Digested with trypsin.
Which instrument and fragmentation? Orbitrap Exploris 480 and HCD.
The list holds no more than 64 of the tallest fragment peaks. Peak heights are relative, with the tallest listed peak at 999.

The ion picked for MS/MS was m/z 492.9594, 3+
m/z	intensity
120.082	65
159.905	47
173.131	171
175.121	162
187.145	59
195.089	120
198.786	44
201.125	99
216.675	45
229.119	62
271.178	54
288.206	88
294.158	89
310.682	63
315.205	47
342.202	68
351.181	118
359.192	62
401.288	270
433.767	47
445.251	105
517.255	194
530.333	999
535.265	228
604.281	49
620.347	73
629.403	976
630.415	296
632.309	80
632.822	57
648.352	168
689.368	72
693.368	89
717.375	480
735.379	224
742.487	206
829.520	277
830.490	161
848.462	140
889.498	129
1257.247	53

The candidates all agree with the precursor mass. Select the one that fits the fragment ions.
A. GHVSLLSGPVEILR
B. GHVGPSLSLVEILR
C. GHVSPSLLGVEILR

B, which is GHVGPSLSLVEILR.

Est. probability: 99%
Matched peaks:
y_1: 175.121
y_2: 288.206
y_3: 401.288
y_4: 530.333
y_5: 629.403
y_5(2+): 315.205
y_6: 742.487
y_7: 829.520
b_2: 195.089
b_3: 294.158
b_4: 351.181
b_6: 535.265
b_7: 648.352
b_8: 735.379
b_9: 848.462
y_2-NH3: 271.178
b_6-H2O: 517.255
b_8-H2O: 717.375
b_8-H2O(2+): 359.192
internal SL-CO: 173.131
internal SL: 201.125
internal VE: 229.119
internal LVE: 342.202